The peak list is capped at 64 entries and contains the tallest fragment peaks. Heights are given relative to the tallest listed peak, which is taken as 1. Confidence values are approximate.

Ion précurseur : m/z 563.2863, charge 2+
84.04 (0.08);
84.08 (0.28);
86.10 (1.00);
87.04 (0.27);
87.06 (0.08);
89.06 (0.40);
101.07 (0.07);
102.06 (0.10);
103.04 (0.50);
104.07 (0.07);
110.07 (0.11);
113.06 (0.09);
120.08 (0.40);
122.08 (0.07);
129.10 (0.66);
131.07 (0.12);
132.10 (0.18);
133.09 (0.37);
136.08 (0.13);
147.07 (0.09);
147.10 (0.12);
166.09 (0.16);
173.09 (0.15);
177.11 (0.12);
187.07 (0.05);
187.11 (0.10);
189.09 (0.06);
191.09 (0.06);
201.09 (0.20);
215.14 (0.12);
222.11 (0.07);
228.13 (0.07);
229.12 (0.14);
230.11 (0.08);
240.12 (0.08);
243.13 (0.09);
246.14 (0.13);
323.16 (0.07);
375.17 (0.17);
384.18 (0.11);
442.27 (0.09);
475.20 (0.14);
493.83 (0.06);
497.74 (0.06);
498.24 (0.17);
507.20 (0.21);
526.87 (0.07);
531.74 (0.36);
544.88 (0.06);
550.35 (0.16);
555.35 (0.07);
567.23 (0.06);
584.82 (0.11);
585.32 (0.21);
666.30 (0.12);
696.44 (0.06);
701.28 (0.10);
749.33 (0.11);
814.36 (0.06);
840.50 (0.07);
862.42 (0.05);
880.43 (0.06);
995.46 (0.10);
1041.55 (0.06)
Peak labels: 132.10 -> y1 +L, 246.14 -> y2 +N, 567.23 -> b4, 666.30 -> b5 +V, 384.18 -> b6 2+ +T, 880.43 -> b7 +L, 497.74 -> b8 2+ +N, 228.13 -> y2-H2O, 229.12 -> y2-NH3, 442.27 -> y4-H2O, 749.33 -> b6-H2O, 375.17 -> b6-H2O 2+, 862.42 -> b7-H2O, 84.04 -> imm. E-H2O, 86.10 -> imm. L/I, 87.06 -> imm. N, 102.06 -> imm. E, 110.07 -> imm. H, 136.08 -> imm. Y
Proposed peptide: HEHYVTLNL [99%]
Backbone bonds with an ion: 5 of 8; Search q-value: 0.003; Order taken from the database: H1-Y4

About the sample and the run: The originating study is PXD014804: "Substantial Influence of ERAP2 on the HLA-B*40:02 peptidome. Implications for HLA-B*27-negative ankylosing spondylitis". Sample from Homo sapiens. Sample details: strain: HMy2.C1R transfected with HLA-B*40:02; material: B lymphoblastoid cells; extract: HLA class I-bound peptides (W6/32 immunoaffinity, acid elution). No protease was used to prepare these peptides. Fragmentation by HCD; spectra measured on Q Exactive.